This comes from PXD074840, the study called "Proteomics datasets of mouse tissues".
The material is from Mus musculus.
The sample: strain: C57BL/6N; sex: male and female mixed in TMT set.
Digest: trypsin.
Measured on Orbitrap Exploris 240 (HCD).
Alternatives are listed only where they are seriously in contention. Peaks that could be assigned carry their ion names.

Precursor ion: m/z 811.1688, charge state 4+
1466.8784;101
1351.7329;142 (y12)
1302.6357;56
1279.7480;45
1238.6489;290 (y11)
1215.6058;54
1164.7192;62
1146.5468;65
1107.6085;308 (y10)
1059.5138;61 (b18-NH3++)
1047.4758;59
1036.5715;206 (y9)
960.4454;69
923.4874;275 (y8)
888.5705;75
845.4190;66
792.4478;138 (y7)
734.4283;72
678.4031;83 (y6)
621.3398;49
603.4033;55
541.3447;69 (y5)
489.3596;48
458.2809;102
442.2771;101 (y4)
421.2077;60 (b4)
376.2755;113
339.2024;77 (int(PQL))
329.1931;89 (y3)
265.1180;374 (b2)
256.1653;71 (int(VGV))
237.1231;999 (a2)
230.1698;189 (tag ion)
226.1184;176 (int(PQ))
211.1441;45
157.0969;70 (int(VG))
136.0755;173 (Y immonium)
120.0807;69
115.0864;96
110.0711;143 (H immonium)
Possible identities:
1) TYVGVVDGEK[TMT6plex]EGDSPQLMAIMNHVLGPR (probable, 90%)
Mods: a TMT 6/10/11-plex tag on K10 | Calculated monoisotopic mass: 3240.6474 Da | Precursor error: -0.4 ppm | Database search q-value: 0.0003 | Protein match: Villin-1 (Vil1, Q62468) | Location: 206-233 | Organism: Mus musculus | Observed mass: 3240.646 Da